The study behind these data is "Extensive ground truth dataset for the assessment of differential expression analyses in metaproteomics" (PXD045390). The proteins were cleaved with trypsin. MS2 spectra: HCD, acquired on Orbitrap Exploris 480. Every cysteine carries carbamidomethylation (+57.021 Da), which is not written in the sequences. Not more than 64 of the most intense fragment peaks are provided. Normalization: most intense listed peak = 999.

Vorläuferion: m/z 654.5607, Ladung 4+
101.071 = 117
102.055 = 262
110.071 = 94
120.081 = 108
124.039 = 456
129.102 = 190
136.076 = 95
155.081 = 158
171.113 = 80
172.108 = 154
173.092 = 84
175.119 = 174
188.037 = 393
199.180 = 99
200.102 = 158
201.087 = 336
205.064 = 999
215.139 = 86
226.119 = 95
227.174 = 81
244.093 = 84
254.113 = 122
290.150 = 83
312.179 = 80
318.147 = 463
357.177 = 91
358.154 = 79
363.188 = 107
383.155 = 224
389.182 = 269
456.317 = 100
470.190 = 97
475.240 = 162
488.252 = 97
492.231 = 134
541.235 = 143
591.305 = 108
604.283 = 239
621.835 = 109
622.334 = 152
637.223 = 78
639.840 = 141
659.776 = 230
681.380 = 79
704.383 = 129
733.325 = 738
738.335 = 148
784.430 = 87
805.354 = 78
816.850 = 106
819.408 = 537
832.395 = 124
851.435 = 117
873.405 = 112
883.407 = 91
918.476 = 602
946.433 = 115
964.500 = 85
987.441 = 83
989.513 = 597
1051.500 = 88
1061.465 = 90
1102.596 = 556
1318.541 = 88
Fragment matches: 175.12: y1, 312.18: y2, 475.24: y3, 604.28: y4, 733.33: y5, 832.40: y6, 946.43: y7, 1061.47: y8, 1318.54: y10, 659.78: y10 2+, 816.85: y13 2+, 873.41: y14 2+, 987.44: y16 2+, 200.10: b2, 254.11: b3-NH3, 383.16: b4-NH3, 738.34: b8-H2O, 851.44: b9-H2O, 964.50: b10-H2O, 639.84: b13-H2O 2+, 883.41: b17-NH3 2+, 101.07: a1, 172.11: a2, 244.09: internal GAD, 357.18: internal LGAD, 102.06: imm(E), 110.07: imm(H), 136.08: imm(Y)
ID: QAAELGADIIKADPCDNVEEYHR as its M+1 isotope
Est. probability: 0.90
Alternative assignments: none close
Mods: only the fixed ones | Matched intensity: 35% | Cleavages seen: 13 of 22 | Order taken from the database: Q1-A2, A3-A7, D8-I9, K11-D13, P14-C15
Likely co-fragmented peptide: GM[Oxidation]LAVDLVESEK [z=2] - 205.06: b2, 318.15: b3, 363.19: y3, 389.18: b4, 488.25: b5, 492.23: y4, 704.38: y6, 819.41: y7, 918.48: y8, 989.51: y9, 1102.60: y10